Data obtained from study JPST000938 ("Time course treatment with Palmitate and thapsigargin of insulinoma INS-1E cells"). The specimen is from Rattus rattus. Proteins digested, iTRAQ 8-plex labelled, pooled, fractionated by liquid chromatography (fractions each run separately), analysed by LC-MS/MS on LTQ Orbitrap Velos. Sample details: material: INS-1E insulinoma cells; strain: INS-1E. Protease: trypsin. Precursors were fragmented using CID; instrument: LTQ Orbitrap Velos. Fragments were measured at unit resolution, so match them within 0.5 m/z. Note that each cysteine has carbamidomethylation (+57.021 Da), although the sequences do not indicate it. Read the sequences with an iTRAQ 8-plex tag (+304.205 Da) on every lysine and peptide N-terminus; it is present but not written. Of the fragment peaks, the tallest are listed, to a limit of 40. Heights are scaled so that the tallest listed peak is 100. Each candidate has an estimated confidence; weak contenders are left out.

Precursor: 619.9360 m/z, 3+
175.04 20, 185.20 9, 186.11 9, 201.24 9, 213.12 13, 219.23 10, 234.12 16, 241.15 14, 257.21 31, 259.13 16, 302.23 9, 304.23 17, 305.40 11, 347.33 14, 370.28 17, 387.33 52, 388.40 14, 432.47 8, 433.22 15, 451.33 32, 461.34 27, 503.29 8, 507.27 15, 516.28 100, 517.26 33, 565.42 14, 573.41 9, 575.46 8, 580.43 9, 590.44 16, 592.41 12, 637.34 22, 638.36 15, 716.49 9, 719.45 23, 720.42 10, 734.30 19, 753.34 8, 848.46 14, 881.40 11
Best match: GVEEEEEDGEM(ox)RE [very high, 99%]
PTMs: oxidation on M11
Monoisotopic mass: 1856.7889 Da
Mass error: -1.5 ppm
Matched intensity: 28%
Bonds covered: 9 of 12
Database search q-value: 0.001
Source protein: Small nuclear ribonucleoprotein F (Snrpf, A6IFZ1)
Protein positions: 74-86
Residues whose order the peaks leave open: G1-V2, E7-D8, R12-E13
Ion assignments: 451.33 y3, 461.34 b2, 719.45 b4, 637.34 y5, 734.30 y6-18, 304.23 y2, 590.44 b3, 848.46 b5, 881.40 y7, 720.42 b4+i, 580.43 y4